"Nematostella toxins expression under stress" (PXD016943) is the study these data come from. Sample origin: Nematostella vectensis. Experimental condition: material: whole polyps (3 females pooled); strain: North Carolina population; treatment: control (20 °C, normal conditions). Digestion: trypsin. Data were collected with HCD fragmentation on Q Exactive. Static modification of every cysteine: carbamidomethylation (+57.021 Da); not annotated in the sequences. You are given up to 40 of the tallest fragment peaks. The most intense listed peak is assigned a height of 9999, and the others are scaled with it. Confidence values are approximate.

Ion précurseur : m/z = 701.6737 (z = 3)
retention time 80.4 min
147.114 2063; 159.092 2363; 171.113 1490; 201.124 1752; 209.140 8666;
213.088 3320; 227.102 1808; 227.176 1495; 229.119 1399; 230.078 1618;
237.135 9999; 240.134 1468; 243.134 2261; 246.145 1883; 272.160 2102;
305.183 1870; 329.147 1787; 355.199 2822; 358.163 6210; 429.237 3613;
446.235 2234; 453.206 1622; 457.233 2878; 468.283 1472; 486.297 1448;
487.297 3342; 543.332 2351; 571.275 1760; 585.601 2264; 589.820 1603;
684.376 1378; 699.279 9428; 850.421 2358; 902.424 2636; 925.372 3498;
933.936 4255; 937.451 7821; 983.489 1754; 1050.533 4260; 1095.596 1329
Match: HVTDMDPEKISTELSDSAK
How sure: 99%
Lower-ranked matches: none
Modified residues: none | Elemental formula: C87H143N23O35S | Error: +7.4 ppm | Explained intensity: 59% | Cleavages seen: 9 of 18 | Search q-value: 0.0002 | Residues the ladder does not order: H1-V2, T3-D4, M5-D6, P7-E8, T12-D16, S17-A18
Peak labels:
- 147.114: y1
- 201.124: y2-NH3
- 209.140: a2
- 213.088: internal DP
- 227.102: internal PE
- 237.135: b2
- 243.134: internal EL
- 305.183: y3
- 355.199: internal PEK
- 453.206: b4
- 468.283: internal PEKI
- 589.820: y11++
- 699.279: b6
- 850.421: y8
- 925.372: b8
- 933.936: y17++
- 937.451: y9
- 1050.533: y10